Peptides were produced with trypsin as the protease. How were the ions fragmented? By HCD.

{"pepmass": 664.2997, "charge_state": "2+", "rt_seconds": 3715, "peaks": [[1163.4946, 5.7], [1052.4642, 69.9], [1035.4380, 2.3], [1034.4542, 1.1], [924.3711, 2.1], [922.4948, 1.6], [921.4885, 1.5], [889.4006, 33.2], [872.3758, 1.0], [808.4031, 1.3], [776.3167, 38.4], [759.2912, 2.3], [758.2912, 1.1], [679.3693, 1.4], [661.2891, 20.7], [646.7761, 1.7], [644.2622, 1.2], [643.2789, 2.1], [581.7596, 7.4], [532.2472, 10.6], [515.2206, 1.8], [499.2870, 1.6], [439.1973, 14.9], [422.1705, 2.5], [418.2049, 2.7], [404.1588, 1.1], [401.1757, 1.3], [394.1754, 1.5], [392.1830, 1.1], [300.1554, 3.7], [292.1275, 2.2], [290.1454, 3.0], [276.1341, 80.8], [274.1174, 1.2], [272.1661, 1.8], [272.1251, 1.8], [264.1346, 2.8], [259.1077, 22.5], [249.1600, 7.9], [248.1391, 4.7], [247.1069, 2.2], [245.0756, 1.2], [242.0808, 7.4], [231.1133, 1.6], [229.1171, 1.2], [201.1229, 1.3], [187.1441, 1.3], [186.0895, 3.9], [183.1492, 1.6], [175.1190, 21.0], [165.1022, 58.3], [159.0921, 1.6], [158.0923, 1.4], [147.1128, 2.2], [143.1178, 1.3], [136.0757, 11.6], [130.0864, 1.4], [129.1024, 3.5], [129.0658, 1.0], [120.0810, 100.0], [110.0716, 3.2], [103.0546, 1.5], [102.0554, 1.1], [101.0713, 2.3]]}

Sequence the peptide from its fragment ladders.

For precursor m/z 664.2997 and charge 2+: neutral mass 1326.585 Da.

Starting from water plus a proton (19.018), the y series reads from the C-terminus:
y1 175.1190: +156.1012 = R
y2 290.1454: +115.0264 = D
y3 418.2049: +128.0595 = Q
y4 532.2472: +114.0423 = N
y5 661.2891: +129.0419 = E
y6 776.3167: +115.0276 = D
y7 889.4006: +113.0839 = L/I
y8 1052.4642: +163.0636 = Y
What is left from the last y ion to MH+: 275.13 = possibly F + Q, or K + M(+15.99) (order not shown)

Beginning at a proton (1.007), read the b ions from the N-terminus:
b2 276.1341: +275.1268 = possibly F + Q, or K + M(+15.99) (order not shown)
b3 439.1973: +163.0632 = Y

Putting the steps together: [275.1268 Da]YLDENQDR. This is not a full sequence. Mass does not tell L from I, so L stands for either.

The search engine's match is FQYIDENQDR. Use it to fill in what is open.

275.1268 Da is FQ, whose residues add up to 275.127.
Whole peptide: calculated 1326.584 Da, measured 1326.585.

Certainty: firm
Explained peaks: 120.0810 imm(F); 276.1341 b2; 1052.4642 y8; 776.3167 y6; 889.4006 y7; 259.1077 b2-NH3; 175.1190 y1; 661.2891 y5; 439.1973 b3; 136.0757 imm(Y); 532.2472 y4; 581.7596 y9-H2O^2; 1163.4946 y9-NH3; 248.1391 a2; 290.1454 y2; 264.1346 int. QY-CO; 418.2049 y3; 422.1705 b3-NH3; 101.0713 imm(Q); 1035.4380 y8-NH3; 759.2912 y6-NH3; 292.1275 int. QY; 643.2789 y5-H2O; 515.2206 y4-NH3; 158.0923 y1-NH3; 201.1229 int. ID-CO; 401.1757 y3-NH3; 644.2622 y5-NH3; 245.0756 int. DE; 229.1171 int. ID; 102.0554 imm(E); 1034.4542 y8-H2O; 392.1830 int. YID; 872.3758 y7-NH3